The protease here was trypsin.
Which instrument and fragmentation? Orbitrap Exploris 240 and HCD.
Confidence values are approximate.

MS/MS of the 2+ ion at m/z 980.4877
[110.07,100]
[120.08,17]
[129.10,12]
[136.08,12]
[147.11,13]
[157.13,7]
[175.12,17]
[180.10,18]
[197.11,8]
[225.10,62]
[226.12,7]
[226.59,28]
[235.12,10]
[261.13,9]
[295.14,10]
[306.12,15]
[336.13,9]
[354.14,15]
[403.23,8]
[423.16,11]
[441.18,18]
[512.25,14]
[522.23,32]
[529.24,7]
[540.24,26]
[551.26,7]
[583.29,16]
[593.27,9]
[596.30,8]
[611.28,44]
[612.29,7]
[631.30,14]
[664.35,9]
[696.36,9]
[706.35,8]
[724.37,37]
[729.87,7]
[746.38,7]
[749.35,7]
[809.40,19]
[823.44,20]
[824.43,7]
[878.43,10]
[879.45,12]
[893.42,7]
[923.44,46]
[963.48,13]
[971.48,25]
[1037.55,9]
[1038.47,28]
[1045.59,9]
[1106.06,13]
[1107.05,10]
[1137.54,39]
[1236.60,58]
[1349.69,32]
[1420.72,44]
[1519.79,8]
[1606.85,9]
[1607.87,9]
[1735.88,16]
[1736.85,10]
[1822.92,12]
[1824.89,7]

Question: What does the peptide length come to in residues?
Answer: Residue count: 17.

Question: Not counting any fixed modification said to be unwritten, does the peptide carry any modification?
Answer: The answer is no.

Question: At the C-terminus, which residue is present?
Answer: Arginine, symbol R.

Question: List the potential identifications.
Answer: HSESVAIVVDNPEFFNR
How sure: good
Runners-up: HSESVALVVDNPEFFNR [speculative]
Leucine and isoleucine cannot be told apart here.

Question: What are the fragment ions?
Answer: y1 at 175.12 | y4 at 583.29 | y6 at 809.40 | y7 at 923.44 | y8 at 1038.47 | y9 at 1137.54 | y10 at 1236.60 | y11 at 1349.69 | y12 at 1420.72 | y13 at 1519.79 | y14 at 1606.85 | y15 at 1735.88 | y16 at 1822.92 | b2 at 225.10 | b3 at 354.14 | b4 at 441.18 | b5 at 540.24 | b6 at 611.28 | b7 at 724.37 | b8 at 823.44 | b16(2+) at 893.42 | b3-18 at 336.13 | b4-18 at 423.16 | b5-18 at 522.23 | b6-18 at 593.27 | b7-18 at 706.35 | a2 at 197.11 | a5 at 512.25 | precursor-18(2+) at 971.48 | internal FF at 295.14 | imm H at 110.07 | imm F at 120.08

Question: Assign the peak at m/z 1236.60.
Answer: m/z 1236.60 = y10; the last 10 residues (VVDNPEFFNR), charge 1+.

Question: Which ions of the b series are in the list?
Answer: b2, b3, b4, b5, b6, b7, b8 and b16.

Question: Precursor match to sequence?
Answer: The m/z should be 980.4816 in theory, so the error is +6.2 ppm.